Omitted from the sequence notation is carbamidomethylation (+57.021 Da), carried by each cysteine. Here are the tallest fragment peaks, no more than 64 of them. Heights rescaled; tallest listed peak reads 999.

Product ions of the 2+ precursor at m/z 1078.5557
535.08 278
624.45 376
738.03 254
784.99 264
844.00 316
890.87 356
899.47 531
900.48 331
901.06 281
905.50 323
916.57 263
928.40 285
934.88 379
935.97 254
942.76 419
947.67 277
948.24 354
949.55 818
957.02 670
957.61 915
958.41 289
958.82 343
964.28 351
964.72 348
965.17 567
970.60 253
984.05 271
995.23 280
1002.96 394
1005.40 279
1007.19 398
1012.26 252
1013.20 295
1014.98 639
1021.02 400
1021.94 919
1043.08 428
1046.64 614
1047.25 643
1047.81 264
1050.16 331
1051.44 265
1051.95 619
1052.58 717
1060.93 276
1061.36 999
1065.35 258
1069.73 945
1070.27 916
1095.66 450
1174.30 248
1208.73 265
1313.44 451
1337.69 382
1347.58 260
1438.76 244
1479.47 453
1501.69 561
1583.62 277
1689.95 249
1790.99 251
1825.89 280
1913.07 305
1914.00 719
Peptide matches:
  VQELSVYEINELDRHSPK (0.99)
PTMs: none; Monoisotopic mass: 2155.0909 Da; Mass error: +2.7 ppm; Explained intensity: 21%; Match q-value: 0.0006; Observed mass: 2155.097 Da; Order not shown by the fragments: V1-Q2, E3-L4, S5-Y7, N10-D13, R14-H15, P17-K18
Fragment assignments:
* 624.45 = y5
* 844.00 = y14^2
* 957.02 = b16^2
* 965.17 = y16^2
* 1061.36 = b9
* 1069.73 = prec-H2O^2
* 1095.66 = y9
* 1208.73 = y10
* 1337.69 = y11
* 1825.89 = b15
* 1913.07 = b16

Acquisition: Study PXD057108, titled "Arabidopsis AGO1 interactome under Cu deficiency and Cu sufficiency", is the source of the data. Sample: Arabidopsis thaliana. Experimental condition: strain: Col-0; material: seedlings; time: 12 days growth; extract: Strep-Tactin affinity purification of TST-AGO1 complexes. Protein digestion was performed with trypsin. Instrument and fragmentation method: Orbitrap Fusion, CID. Low-resolution MS/MS; allow 0.5 m/z on fragment masses.